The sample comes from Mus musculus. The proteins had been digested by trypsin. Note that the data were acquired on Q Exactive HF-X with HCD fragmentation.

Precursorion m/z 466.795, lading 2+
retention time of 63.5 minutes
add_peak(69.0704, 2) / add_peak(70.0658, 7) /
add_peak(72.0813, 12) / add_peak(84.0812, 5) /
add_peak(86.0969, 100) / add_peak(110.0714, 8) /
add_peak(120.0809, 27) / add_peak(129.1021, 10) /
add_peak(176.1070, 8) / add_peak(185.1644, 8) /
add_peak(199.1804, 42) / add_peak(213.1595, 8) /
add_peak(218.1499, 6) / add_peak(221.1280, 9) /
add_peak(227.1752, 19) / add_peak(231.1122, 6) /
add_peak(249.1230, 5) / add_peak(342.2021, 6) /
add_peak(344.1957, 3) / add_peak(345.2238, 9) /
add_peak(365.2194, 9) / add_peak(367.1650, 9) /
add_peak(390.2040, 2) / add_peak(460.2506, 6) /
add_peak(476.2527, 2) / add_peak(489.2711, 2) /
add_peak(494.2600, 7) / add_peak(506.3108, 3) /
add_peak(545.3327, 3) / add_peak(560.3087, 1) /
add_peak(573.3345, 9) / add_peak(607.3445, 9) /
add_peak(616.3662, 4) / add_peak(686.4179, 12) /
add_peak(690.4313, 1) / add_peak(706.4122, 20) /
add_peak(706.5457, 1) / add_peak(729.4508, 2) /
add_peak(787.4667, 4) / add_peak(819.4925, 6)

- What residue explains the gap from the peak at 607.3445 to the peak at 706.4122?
  With a residue mass of 99.0684, valine (V) matches the gap of 99.0677.

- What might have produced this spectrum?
  ILVIEFAK, probability 99%

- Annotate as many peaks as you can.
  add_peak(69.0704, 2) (?) / add_peak(70.0658, 7) (?) /
add_peak(72.0813, 12) (V immonium) / add_peak(84.0812, 5) (K-NH3 immonium) /
add_peak(86.0969, 100) (L/I immonium) / add_peak(110.0714, 8) (?) /
add_peak(120.0809, 27) (F immonium) / add_peak(129.1021, 10) (y1-H2O) /
add_peak(176.1070, 8) (?) / add_peak(185.1644, 8) (LV-CO internal) /
add_peak(199.1804, 42) (a2) / add_peak(213.1595, 8) (LV internal) /
add_peak(218.1499, 6) (y2) / add_peak(221.1280, 9) (?) /
add_peak(227.1752, 19) (b2) / add_peak(231.1122, 6) (?) /
add_peak(249.1230, 5) (?) / add_peak(342.2021, 6) (VIE internal) /
add_peak(344.1957, 3) (?) / add_peak(345.2238, 9) (?) /
add_peak(365.2194, 9) (y3) / add_peak(367.1650, 9) (?) /
add_peak(390.2040, 2) (IEF internal) / add_peak(460.2506, 6) (?) /
add_peak(476.2527, 2) (y4-H2O) / add_peak(489.2711, 2) (VIEF internal) /
add_peak(494.2600, 7) (y4) / add_peak(506.3108, 3) (?) /
add_peak(545.3327, 3) (?) / add_peak(560.3087, 1) (?) /
add_peak(573.3345, 9) (?) / add_peak(607.3445, 9) (y5) /
add_peak(616.3662, 4) (?) / add_peak(686.4179, 12) (?) /
add_peak(690.4313, 1) (?) / add_peak(706.4122, 20) (y6) /
add_peak(706.5457, 1) (?) / add_peak(729.4508, 2) (?) /
add_peak(787.4667, 4) (?) / add_peak(819.4925, 6) (y7)

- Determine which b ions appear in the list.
  b2.

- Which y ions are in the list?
  y2, y3, y4, y5, y6 and y7.

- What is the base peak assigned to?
  The signal at m/z 86.0969 is annotated L/I immonium: the immonium ion of leucine or isoleucine.